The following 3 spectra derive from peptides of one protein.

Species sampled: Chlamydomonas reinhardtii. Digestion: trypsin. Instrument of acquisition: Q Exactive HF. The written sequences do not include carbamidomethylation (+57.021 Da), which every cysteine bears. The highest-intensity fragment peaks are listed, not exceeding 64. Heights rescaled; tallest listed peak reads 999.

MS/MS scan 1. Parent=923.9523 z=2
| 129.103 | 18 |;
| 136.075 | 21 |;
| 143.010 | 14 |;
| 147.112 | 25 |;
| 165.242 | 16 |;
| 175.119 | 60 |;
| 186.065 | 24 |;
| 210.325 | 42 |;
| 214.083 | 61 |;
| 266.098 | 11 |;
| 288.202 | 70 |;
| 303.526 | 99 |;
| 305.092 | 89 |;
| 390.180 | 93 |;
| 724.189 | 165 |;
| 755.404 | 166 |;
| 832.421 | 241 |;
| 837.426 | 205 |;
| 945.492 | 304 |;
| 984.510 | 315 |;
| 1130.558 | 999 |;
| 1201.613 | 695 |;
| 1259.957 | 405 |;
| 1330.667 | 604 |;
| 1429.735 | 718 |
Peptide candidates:
1. SCGLVEAGQLASAEGELR [near certain]
Marked peaks: 175.119 y1, 288.202 y2, 832.421 y8, 945.492 y9, 1130.558 y11, 1201.613 y12, 1330.667 y13, 1429.735 y14, 305.092 b3

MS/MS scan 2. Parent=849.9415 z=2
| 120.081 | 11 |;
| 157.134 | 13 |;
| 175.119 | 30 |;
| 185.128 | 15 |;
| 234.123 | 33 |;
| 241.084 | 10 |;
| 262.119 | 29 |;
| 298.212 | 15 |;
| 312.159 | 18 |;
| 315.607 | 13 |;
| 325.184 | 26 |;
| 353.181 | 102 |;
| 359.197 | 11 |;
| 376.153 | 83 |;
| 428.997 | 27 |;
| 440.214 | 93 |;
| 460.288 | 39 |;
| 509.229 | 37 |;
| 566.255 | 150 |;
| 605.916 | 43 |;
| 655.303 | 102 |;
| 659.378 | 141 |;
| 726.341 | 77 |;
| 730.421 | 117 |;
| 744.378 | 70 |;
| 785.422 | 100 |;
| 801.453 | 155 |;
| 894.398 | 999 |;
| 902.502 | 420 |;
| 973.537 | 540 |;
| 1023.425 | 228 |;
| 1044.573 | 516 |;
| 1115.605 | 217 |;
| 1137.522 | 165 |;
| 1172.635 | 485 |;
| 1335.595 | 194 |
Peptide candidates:
1. (pyro)-QLQSSGAAATAAGAATLAR [near certain]
Marked peaks: 175.119 y1, 460.288 y4, 659.378 y7, 730.421 y8, 801.453 y9, 902.502 y10, 973.537 y11, 1044.573 y12, 1115.605 y13, 1172.635 y14, 353.181 b3, 440.214 b4, 655.303 b7, 726.341 b8, 785.422 y18-H2O^2, 509.229 b5-H2O, 566.255 b6-H2O, 325.184 a3, 157.134 internal LA-CO, 185.128 internal LA

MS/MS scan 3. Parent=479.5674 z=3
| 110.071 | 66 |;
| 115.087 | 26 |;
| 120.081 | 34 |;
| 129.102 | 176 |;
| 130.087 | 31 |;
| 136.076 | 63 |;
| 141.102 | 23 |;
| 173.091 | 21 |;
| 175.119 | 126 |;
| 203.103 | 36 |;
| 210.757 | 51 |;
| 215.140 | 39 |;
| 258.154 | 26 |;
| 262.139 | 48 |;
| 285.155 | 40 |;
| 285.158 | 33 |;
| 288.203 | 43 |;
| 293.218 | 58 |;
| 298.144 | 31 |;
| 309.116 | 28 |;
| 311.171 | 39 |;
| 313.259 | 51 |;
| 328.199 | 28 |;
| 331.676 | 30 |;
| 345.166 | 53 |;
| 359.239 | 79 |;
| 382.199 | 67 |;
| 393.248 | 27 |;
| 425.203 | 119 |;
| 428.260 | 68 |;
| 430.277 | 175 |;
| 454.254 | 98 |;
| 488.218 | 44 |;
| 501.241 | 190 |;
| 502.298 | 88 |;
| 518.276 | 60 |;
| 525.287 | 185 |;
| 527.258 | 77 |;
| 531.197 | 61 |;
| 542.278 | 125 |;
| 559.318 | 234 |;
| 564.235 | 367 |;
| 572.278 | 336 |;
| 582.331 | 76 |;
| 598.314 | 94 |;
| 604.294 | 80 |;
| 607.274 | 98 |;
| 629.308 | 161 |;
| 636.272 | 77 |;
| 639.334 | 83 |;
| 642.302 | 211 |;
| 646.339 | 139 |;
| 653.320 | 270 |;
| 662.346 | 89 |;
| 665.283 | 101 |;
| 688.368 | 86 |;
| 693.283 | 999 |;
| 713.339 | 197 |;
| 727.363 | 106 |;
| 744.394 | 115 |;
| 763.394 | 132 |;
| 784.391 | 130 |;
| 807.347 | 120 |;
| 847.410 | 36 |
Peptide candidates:
1. MGRPAEAAEVYDK [near certain]
Marked peaks: 262.139 y2, 425.203 y3, 653.320 y5, 345.166 b3, 173.091 b3^2, 642.302 b6, 713.339 b7, 784.391 b8, 129.102 y1-H2O, 130.087 y1-NH3, 136.076 immonium Y

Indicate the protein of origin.
Signal recognition particle subunit SRP72 (CHLRE_03g182500v5, A8JH66).

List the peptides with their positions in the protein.
SCGLVEAGQLASAEGELR (188-205), MGRPAEAAEVYDK (243-255), QLQSSGAAATAAGAATLAR (548-566).

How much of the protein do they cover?
They cover 50 of 746 residues (7%).